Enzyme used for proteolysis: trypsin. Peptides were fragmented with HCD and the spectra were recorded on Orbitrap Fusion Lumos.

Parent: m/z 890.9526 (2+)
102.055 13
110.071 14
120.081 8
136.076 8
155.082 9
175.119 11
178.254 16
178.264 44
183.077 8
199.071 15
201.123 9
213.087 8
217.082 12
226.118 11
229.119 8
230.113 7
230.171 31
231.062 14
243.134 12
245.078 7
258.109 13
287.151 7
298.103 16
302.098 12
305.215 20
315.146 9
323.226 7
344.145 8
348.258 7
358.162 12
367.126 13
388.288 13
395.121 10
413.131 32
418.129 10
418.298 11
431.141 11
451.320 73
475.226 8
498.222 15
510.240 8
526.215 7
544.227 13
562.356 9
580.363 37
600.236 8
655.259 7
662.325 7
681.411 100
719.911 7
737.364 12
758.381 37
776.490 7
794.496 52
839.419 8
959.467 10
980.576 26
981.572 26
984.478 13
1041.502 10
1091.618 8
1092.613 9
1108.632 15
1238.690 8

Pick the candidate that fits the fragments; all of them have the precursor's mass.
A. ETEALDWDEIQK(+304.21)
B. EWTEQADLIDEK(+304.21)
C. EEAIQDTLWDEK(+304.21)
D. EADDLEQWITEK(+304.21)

Choice D (EADDLEQWITEK(+304.21)). Count the b and y ions that match: 1 for A, 2 for B, 2 for C and 8 for D.

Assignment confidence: confident, 99%
Interpreted peaks:
y1 451.320
y2 580.363
y3 681.411
y4 794.496
y5 980.576
y6 1108.632
b4 431.141
b5 544.227
y2-H2O 562.356
y4-H2O 776.490
b2-H2O 183.077
b3-H2O 298.103
b4-H2O 413.131
b5-H2O 526.215
b6-H2O 655.259
a1 102.055
internal DL-CO 201.123
internal DL 229.119
internal EQ-CO 230.113
internal DD 231.062
internal LE 243.134
internal EQ 258.109
internal QW-CO 287.151
internal ADD 302.098
internal QW 315.146
internal DDL 344.145
internal DLE 358.162
cleaved tag 305.215
y5 M+1 981.572